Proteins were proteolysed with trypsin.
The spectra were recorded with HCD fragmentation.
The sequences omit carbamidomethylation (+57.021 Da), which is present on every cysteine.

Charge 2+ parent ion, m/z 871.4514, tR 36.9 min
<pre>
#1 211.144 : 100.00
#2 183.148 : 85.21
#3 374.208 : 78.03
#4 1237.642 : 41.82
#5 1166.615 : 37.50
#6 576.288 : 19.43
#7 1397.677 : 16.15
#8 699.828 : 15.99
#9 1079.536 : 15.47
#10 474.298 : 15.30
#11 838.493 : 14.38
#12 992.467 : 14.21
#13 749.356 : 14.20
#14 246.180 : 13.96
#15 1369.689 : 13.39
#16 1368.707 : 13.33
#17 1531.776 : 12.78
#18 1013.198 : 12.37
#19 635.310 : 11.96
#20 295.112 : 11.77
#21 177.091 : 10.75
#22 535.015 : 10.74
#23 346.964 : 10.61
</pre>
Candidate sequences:
1. PLYMAAQENHLEVVK: 99%
Monoisotopic mass: 1740.8869 Da
Matched intensity: 78%
Bonds covered: 8 of 14
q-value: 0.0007
Fragment annotation: 183.148 -> a2, 211.144 -> b2, 246.180 -> y2, 295.112 -> int. YM, 374.208 -> b3, 474.298 -> y4, 576.288 -> b5, 838.493 -> y7, 1166.615 -> y10, 1237.642 -> y11, 1368.707 -> y12, 1397.677 -> b12, 1531.776 -> y13